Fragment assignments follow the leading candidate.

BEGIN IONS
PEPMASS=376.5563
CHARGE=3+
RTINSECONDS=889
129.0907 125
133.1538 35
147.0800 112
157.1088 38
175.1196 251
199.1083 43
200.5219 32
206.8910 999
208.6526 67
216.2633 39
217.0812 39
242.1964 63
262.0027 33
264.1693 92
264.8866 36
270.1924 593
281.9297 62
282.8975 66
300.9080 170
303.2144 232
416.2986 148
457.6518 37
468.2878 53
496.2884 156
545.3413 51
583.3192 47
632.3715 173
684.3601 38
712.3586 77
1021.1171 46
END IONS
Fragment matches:
* 175.1196 = y(1) +R
* 303.2144 = y(2) +K
* 416.2986 = y(3) +I
* 208.6526 = y(3)^2
* 545.3413 = y(4) +E
* 632.3715 = y(5) +S
* 270.1924 = b(2) +RI
* 496.2884 = b(4) +PE
* 583.3192 = b(5) +S
* 712.3586 = b(6) +E
* 157.1088 = y(1)-H2O
* 264.1693 = y(4)-H2O^2
* 242.1964 = a(2)
* 217.0812 = int. ES
* 684.3601 = int. PESEIK
Peptide: RIPESEIKR
How sure: confident
Modified residues: none; Elemental formula: C48H86N16O15; Calculated monoisotopic mass: 1126.6459 Da; Precursor error: +1.1 ppm; Intensity explained: 52%; Cleavages seen: 6 of 8; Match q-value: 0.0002; Measured neutral mass: 1126.647 Da

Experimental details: Sample origin: Pyrococcus furiosus. Conditions of this sample: strain: HisOnly; material: His-tag affinity eluate from cell lysate; genotype: plasmid expressing 6xHis-tag only; treatment: pulldown bait: His-tag only (control); time: 12 hours growth; medium: half-strength SME with yeast extract, peptone, pyruvate; setting: 95 °C, anaerobic. Digestion was done with trypsin. Data were collected on Q Exactive HF.